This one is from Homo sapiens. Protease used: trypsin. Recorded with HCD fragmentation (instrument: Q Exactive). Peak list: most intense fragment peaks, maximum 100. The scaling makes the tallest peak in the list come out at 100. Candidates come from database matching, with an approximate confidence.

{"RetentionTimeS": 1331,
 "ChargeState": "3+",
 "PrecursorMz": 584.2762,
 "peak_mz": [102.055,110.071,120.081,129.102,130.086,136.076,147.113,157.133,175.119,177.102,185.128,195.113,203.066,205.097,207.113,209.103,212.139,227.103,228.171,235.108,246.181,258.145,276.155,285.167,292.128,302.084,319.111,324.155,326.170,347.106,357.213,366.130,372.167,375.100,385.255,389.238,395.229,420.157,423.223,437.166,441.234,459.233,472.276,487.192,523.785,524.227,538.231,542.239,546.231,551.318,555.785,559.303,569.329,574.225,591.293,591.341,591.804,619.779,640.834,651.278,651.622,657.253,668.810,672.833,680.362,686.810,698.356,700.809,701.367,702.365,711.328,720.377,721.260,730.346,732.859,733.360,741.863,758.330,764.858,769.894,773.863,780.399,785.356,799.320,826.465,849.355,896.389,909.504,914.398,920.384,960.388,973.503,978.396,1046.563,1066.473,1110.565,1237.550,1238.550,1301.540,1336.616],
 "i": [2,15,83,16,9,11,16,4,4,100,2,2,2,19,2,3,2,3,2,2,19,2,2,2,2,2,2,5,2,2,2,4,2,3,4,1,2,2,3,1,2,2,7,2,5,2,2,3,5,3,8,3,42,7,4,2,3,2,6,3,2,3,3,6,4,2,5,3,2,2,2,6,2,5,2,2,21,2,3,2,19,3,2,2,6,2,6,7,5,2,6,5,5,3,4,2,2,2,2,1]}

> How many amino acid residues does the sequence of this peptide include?
A total of 15 residues.

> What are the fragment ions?
102.055 (imm E); 110.071 (imm H); 120.081 (imm F); 129.102 (y1-18); 130.086 (y1-17); 136.076 (imm Y); 147.113 (y1); 177.102 (a2); 195.113 (internal PP); 203.066 (internal SD); 205.097 (b2); 207.113 (internal FS-28); 209.103 (internal AH); 227.103 (internal EP); 228.171 (y2-18); 235.108 (internal FS); 246.181 (y2); 258.145 (internal KE); 285.167 (y5^2); 292.128 (b3); 324.155 (internal EPP); 326.170 (internal PEV); 357.213 (y3-18); 366.130 (internal SDY); 372.167 (internal YAH); 423.223 (internal PPEV); 437.166 (internal SDYA); 472.276 (y4); 487.192 (internal DYAH); 523.785 (y9-64^2); 542.239 (internal HM[+15.9949]KE); 551.318 (y5-18); 555.785 (y9^2); 569.329 (y5); 640.834 (y11-64^2); 672.833 (y11^2); 680.362 (y6-18); 730.346 (y12^2); 741.863 (y13-64^2); 764.858 (y13-18^2); 773.863 (y13^2); 826.465 (y7); 909.504 (y8-64); 973.503 (y8); 1046.563 (y9-64); 1110.565 (y9)

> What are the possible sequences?
GFSDYAHM[+15.9949]KEPPEVK (prob. 99%)

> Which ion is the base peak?
Identity of m/z 177.102: a2 - the first 2 residues (GF), charge 1+, minus CO.

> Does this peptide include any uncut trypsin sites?
Yes, 1; the enzyme did not cut after K9.